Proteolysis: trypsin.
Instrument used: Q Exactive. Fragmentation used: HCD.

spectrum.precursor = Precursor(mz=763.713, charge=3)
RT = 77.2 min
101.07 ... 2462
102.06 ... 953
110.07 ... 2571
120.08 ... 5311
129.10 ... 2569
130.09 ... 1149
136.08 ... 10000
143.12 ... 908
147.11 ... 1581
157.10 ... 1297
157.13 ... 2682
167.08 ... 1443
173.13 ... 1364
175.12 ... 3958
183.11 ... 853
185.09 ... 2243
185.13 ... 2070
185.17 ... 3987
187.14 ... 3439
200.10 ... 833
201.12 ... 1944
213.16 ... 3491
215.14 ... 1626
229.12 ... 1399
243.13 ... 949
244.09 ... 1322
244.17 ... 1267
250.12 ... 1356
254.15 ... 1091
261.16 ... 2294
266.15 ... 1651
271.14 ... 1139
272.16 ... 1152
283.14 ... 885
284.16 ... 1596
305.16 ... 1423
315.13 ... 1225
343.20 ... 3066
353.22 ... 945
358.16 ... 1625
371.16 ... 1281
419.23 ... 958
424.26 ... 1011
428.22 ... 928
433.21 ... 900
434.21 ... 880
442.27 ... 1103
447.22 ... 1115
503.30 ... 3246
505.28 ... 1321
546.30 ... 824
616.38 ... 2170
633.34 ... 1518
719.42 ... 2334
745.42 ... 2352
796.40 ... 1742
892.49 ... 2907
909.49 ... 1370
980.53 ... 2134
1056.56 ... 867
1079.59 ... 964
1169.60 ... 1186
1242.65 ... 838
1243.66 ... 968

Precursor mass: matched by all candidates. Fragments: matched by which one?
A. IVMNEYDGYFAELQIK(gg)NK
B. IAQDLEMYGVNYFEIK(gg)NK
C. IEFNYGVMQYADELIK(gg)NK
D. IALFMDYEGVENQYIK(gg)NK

B, i.e. IAQDLEMYGVNYFEIK(gg)NK. Ion matches (b and y): 5 for A, 9 for B, 5 for C and 5 for D.

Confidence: 0.99
Fragment matches: 147.11 y1, 261.16 y2, 503.30 y3, 616.38 y4, 745.42 y5, 892.49 y6, 1169.60 y8, 185.13 b2, 428.22 b4, 129.10 y1-H2O, 130.09 y1-NH3, 157.13 a2, 271.14 int. GVN, 315.13 int. AQD, 358.16 int. DLE, 434.21 int. YGVN, 101.07 imm. Q, 102.06 imm. E, 120.08 imm. F, 136.08 imm. Y